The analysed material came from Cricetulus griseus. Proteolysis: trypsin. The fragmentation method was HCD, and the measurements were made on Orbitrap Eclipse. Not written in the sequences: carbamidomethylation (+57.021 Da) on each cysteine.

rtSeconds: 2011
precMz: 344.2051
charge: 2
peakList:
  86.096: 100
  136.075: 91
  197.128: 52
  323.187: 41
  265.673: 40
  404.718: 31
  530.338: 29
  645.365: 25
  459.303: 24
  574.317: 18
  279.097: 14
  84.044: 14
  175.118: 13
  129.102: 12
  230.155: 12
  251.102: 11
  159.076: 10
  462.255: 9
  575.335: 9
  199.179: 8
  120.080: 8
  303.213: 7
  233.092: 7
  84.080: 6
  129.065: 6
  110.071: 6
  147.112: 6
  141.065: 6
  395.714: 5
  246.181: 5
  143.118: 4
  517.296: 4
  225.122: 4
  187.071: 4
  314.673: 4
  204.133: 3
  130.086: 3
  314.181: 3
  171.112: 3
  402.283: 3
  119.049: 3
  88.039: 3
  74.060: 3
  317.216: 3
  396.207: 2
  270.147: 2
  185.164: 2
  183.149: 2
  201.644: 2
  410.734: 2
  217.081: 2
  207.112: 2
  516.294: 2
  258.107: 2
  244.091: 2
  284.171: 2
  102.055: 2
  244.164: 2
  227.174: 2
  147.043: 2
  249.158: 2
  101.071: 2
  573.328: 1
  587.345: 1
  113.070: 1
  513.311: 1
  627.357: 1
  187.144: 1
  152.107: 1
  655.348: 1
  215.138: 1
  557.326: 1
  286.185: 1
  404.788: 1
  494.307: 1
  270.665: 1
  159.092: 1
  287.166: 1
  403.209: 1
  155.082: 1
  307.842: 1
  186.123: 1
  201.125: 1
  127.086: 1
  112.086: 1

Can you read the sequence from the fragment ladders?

A precursor at m/z 344.2051 with charge 2+ means a neutral mass of 686.396 Da.

y series, read from the C-terminus, beginning at water plus a proton (19.018):
y1 147.112: +128.094 = K
y2 204.133: +57.021 = G
y3 317.216: +113.083 = L/I
y5 517.296: +200.080 = a gap that fits A + E (order open)
y6 574.317: +57.021 = G
Going from the last y ion to the whole peptide (MH+): 113.09 = L/I

Partial sequence: LG<200.080>LGK. Any L could be I.

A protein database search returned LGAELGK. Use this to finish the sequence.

The gap of 200.080 is AE, calculated 200.080.
Total: 686.396 Da calculated, 686.396 Da from the precursor.

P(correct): 0.99
Peak annotations:
* 84.044 = immonium E-H2O
* 84.080 = immonium K-NH3
* 86.096 = immonium L/I
* 102.055 = immonium E
* 129.102 = y1-H2O
* 130.086 = y1-NH3
* 143.118 = a2
* 147.112 = y1
* 171.112 = b2
* 186.123 = y2-H2O
* 204.133 = y2
* 317.216 = y3
* 517.296 = y5
* 574.317 = y6